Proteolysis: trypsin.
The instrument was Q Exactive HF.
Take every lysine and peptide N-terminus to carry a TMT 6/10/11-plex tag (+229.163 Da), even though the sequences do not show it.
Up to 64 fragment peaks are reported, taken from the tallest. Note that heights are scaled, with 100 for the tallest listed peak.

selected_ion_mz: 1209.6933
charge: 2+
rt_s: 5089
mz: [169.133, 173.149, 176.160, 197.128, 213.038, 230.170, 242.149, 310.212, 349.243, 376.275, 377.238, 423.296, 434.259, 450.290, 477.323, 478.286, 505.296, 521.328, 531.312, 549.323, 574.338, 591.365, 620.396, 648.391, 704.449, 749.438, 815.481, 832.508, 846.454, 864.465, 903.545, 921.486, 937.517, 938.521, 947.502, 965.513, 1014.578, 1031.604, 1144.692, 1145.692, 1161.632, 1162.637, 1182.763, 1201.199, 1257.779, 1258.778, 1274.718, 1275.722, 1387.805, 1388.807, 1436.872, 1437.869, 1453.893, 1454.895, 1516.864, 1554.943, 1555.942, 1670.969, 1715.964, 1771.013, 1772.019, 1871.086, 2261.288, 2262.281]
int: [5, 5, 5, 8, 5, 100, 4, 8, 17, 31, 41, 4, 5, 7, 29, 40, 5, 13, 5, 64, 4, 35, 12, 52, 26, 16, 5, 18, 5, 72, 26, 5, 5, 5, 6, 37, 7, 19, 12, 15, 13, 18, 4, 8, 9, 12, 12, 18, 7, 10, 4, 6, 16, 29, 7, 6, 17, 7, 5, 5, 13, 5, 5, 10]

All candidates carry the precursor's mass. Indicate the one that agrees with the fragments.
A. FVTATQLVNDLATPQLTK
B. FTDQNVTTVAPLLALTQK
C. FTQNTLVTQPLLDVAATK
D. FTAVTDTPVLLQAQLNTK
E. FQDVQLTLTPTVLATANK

D.

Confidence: firm
Peak assignments:
376.275 y1
477.323 y2
591.365 y3
704.449 y4
832.508 y5
903.545 y6
1031.604 y7
1144.692 y8
1257.779 y9
1453.893 y11
1554.943 y12
1771.013 y14
377.238 b1
478.286 b2
549.323 b3
648.391 b4
749.438 b5
864.465 b6
965.513 b7
1161.632 b9
1274.718 b10
1387.805 b11
574.338 y3-NH3
815.481 y5-NH3
1014.578 y7-NH3
1436.872 y11-NH3
531.312 b3-H2O
846.454 b6-H2O
947.502 b7-H2O
349.243 a1
450.290 a2
521.328 a3
620.396 a4
937.517 a7
1201.199 parent-NH3²⁺
169.133 internal PV-CO
197.128 internal PV
242.149 internal LQ
310.212 internal PVL
423.296 internal PVLL
230.170 whole tag
938.521 a7+i
1145.692 y8+i
1162.637 b9+i
1258.778 y9+i
1275.722 b10+i
1388.807 b11+i
1437.869 y11-NH3+i